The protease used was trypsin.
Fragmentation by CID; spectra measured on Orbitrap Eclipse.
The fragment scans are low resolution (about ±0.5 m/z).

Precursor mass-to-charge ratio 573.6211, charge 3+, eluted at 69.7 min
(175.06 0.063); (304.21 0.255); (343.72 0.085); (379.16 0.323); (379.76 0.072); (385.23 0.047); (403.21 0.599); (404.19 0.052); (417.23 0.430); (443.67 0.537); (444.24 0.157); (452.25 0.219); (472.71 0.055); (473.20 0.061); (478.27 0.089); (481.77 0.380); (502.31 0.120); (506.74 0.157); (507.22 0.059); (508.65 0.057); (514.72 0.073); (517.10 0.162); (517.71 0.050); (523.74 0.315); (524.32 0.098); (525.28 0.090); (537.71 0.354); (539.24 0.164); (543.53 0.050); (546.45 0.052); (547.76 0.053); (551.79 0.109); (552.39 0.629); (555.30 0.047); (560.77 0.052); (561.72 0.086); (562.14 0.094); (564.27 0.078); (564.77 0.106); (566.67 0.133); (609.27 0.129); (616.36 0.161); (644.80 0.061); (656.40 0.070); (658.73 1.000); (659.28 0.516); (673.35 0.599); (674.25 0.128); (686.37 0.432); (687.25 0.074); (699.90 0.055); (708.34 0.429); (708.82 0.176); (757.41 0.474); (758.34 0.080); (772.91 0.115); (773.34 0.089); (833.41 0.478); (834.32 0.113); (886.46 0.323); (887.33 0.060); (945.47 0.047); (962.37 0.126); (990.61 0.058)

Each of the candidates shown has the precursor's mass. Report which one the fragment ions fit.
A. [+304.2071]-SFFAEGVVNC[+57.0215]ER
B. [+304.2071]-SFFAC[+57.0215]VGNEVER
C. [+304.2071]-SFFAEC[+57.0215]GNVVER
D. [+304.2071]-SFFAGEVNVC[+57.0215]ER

C, i.e. [+304.2071]-SFFAEC[+57.0215]GNVVER. Matches (b and y ions) = 11 for A, 9 for B, 15 for C and 8 for D.

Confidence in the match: 0.99
Annotated peaks: b9^2+ (658.73) | b7^2+ (552.39) | y3 (403.21) | y6 (673.35) | y7 (833.41) | b4 (757.41) | b3 (686.37) | y7^2+ (417.23) | b10^2+ (708.34) | y8^2+ (481.77) | b5 (886.46) | b6^2+ (523.74) | y2 (304.21) | b2 (539.24) | y9^2+ (517.10) | y5 (616.36) | b8^2+ (609.27) | y6 13C (674.25) | y8 (962.37) | y4 (502.31) | b11^2+ (772.91) | y7 13C (834.32) | b3^2+ (343.72) | b4 13C (758.34) | b3 13C (687.25) | b6-H2O^2+ (514.72) | y1 (175.06) | b5 13C (887.33) | y8-H2O^2+ (472.71) | y3 13C (404.19) | y3-H2O (385.23)